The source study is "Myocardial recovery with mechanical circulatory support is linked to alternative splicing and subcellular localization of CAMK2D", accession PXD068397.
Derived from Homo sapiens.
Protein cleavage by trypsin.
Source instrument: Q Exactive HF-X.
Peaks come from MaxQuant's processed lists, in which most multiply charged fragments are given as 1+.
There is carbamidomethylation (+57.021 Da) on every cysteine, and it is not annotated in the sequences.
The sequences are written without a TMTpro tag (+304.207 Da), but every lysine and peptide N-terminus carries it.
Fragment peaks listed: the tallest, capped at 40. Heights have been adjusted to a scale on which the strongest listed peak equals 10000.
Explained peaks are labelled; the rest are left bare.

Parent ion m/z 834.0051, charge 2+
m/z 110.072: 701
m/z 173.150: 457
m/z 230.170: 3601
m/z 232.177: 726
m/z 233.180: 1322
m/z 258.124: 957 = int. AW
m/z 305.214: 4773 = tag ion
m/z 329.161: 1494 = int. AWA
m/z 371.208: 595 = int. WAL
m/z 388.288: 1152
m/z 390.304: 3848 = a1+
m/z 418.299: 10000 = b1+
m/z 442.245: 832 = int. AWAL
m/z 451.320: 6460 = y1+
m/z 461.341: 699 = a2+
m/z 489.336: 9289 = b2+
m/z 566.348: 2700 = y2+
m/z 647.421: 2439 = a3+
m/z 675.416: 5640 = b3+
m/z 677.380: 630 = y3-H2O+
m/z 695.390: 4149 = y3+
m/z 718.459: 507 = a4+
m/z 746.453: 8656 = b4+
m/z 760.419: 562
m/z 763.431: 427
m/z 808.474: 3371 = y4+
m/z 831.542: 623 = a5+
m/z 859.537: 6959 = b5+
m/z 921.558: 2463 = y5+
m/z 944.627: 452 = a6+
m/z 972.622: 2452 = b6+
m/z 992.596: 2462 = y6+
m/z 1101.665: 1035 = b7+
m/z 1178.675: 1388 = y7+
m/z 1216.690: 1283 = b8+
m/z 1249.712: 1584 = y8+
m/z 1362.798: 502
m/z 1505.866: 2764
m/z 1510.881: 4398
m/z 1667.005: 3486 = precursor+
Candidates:
1) LAWALIEDK 0.99
Calculated mass: 1665.9951 Da
Precursor mass error: +0.3 ppm
Share of listed intensity explained: 85%
Backbone bonds with an ion: 8 of 8
Taxon: Homo sapiens
Residues the ladder does not order: none